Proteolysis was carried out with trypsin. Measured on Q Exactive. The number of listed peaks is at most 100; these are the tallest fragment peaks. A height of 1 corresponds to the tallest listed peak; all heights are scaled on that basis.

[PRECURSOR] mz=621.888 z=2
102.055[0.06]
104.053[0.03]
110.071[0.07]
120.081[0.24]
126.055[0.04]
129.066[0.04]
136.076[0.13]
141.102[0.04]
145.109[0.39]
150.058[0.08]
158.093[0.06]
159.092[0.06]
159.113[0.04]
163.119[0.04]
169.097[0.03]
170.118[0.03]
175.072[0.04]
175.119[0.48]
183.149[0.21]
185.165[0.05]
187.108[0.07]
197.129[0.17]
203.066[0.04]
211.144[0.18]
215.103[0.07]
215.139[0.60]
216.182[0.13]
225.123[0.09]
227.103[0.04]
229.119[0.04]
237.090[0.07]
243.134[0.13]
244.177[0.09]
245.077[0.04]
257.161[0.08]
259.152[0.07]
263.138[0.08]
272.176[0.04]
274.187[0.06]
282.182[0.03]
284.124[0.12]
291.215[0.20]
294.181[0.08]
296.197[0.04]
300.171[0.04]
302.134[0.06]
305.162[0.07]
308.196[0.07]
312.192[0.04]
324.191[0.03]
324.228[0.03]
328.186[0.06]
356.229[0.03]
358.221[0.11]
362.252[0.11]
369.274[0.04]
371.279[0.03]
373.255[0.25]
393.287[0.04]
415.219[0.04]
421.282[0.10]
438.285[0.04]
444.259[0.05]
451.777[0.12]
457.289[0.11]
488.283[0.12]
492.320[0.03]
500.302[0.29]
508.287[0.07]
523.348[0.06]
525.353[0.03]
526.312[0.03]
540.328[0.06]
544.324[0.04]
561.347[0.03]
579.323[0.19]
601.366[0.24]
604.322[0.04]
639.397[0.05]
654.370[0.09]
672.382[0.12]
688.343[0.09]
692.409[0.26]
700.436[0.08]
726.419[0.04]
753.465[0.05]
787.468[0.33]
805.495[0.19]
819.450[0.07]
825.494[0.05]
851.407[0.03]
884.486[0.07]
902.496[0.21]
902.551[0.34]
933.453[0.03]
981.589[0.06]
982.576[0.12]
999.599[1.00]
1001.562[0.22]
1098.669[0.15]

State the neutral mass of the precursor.
M = (m/z − 1.00728) × 2 = 1241.761 Da.

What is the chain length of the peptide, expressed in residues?
Number of residues: 10.

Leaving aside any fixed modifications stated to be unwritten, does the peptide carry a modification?
Yes. On the peptide: an iTRAQ 4-plex tag on the N-terminus.

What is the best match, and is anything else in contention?
(itraq4)-VPPLIASFVR
Confidence in the match: secure

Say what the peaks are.
175.119 = y(1); 274.187 = y(2); 508.287 = y(4); 579.323 = y(5); 692.409 = y(6); 805.495 = y(7); 902.551 = y(8); 451.777 = y(8)^2+; 999.599 = y(9); 500.302 = y(9)^2+; 244.177 = b(1); 438.285 = b(3); 158.093 = y(1)-NH3; 257.161 = y(2)-NH3; 981.589 = y(9)-H2O; 982.576 = y(9)-NH3; 216.182 = a(1); 308.196 = internal PPL; 324.228 = internal PLI; 421.282 = internal PPLI; 492.320 = internal PPLIA; 120.081 = imm F; 145.109 = intact tag

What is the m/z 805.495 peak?
Assignment for m/z 805.495: y(7), i.e. the last 7 residues (LIASFVR), charge 1+.

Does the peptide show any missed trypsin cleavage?
Count: 0.

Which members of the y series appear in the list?
y1, y2, y4, y5, y6, y7, y8 and y9.

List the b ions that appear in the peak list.
b1 and b3.